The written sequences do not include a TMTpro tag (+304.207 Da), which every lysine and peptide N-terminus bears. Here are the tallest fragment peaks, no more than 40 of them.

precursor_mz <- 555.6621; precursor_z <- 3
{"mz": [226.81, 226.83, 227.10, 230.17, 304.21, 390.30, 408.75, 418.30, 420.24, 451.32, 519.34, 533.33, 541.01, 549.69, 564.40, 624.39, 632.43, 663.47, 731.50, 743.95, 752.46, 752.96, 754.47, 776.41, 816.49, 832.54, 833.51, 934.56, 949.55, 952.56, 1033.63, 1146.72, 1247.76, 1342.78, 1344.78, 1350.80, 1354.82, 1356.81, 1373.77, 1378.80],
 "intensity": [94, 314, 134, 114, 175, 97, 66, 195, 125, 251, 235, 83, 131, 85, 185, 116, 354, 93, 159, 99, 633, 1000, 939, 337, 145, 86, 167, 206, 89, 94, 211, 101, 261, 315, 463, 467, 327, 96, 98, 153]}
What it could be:
  DIQDPEVIK, probable, 90%
PTMs: only the fixed ones
Molecular formula: C62[13C]14H127N13[15N]4O23
Error: +0.2 ppm
Matched intensity: 12%
Backbone bonds with an ion: 6 of 8
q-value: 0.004
Stretches of unproven order: Q3-D4, P5-E6
Annotation: 420.24 -> b1; 451.32 -> y1; 533.33 -> b2; 564.40 -> y2; 663.47 -> y3; 776.41 -> b4
Likely co-fragmented peptide: LTIVTPEKR (3+, m/z 555.69): 519.34 -> b2; 632.43 -> b3; 731.50 -> b4; 832.54 -> b5; 833.51 -> y4; 934.56 -> y5; 1033.63 -> y6; 1146.72 -> y7; 1247.76 -> y8

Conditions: Proteins were subjected to digestion with trypsin. Mass spectrometer used: Orbitrap Fusion Lumos.